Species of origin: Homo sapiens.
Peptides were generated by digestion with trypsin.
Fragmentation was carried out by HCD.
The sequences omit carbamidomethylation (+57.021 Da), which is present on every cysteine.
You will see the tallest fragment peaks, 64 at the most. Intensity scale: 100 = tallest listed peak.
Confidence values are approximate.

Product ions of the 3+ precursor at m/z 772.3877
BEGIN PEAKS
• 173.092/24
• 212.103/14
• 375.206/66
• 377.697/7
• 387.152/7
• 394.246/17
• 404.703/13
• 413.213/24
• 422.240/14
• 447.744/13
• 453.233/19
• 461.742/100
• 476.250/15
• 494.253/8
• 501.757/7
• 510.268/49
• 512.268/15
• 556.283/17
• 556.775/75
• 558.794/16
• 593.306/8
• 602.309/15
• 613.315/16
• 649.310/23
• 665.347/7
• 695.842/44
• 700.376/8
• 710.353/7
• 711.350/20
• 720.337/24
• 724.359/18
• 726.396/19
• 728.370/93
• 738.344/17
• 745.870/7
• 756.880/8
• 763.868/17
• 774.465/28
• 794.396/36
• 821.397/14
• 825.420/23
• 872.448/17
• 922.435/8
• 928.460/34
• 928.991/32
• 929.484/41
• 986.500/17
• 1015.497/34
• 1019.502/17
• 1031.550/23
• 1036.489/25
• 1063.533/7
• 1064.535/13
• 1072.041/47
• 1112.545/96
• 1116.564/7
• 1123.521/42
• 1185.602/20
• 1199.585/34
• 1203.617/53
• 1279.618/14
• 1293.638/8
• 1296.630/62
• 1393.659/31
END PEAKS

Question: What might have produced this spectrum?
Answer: ATGNDLRPPPPSPSSDLTHPMK
How sure: very strong

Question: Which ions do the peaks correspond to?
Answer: b9++ = 461.742, y10 = 1112.545, b7 = 728.370, y10++ = 556.775, y3 = 375.206, y12 = 1296.630, b12 = 1203.617, b10++ = 510.268, y20++ = 1072.041, y15++ = 794.396, y11 = 1199.585, y9 = 1015.497, y8 = 928.460, y17++ = 928.991, b8++ = 413.213, b2 = 173.092, b8 = 825.420, b12-H2O = 1185.602, b7-NH3 = 711.350, b9-NH3++ = 453.233, y6 = 726.396, y16++ = 872.448, b20++ = 1019.502, y18++ = 986.500, y5 = 613.315, b11++ = 558.794, PPPPS internal = 476.250, b12++ = 602.309, y4 = 512.268, b3-H2O = 212.103, y12-NH3 = 1279.618, b8-NH3++ = 404.703, y4-H2O = 494.253, b12-H2O++ = 593.306, a7 = 700.376, y20-NH3++ = 1063.533, b7-H2O = 710.353, b10-NH3++ = 501.757, PSSD internal = 387.152, y14++ = 745.870